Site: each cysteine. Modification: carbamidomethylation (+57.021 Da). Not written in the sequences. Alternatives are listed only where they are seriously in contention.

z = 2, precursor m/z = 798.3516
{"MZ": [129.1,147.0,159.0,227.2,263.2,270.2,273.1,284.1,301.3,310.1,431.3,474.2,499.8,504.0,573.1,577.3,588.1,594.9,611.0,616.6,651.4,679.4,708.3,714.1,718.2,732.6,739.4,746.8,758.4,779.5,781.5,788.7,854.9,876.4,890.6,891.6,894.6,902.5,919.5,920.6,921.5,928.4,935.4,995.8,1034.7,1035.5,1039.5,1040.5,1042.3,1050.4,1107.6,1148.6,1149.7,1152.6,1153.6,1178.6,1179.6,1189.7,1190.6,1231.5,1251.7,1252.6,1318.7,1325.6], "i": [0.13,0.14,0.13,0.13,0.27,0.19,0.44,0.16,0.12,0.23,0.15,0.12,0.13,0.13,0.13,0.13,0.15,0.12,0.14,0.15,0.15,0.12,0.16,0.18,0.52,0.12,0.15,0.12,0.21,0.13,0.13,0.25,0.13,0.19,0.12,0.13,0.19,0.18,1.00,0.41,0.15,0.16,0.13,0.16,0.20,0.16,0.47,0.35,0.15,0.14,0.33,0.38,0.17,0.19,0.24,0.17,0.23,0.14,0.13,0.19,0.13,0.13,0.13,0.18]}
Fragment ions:
- 147.0: y1
- 310.1: y2
- 651.4: y5
- 708.3: y6
- 919.5: y8
- 1034.7: y9
- 1148.6: y10
- 301.3: b2
- 1042.3: b9
- 129.1: y1-18
- 902.5: y8-17
- 284.1: b2-17
- 431.3: b3-17
- 928.4: b8-17
- 273.1: a2
- 159.0: Imm-W
- 920.6: y8 isotope
- 1035.5: y9 isotope
- 1149.7: y10 isotope
Candidates:
  NWM(+15.99)NDPNGPMIYK (0.99)
Mods: oxidation on M3
Calculated monoisotopic mass: 1594.6908 Da
Explained intensity: 36%
Order taken from the database: N1-W2, P6-N7, M10-I11

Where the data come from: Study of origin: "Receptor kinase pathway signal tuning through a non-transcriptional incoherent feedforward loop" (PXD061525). The analysed material came from Arabidopsis thaliana. The sample: treatment: CLE45 peptide; material: roots; dose: 20 nM; time: 3 h treatment; extract: anti-GFP immunoprecipitate, gel lane 15-250 kDa. Protease for the digest: trypsin. Source instrument: Orbitrap Fusion. Fragments were measured at unit resolution, so match them within 0.5 m/z.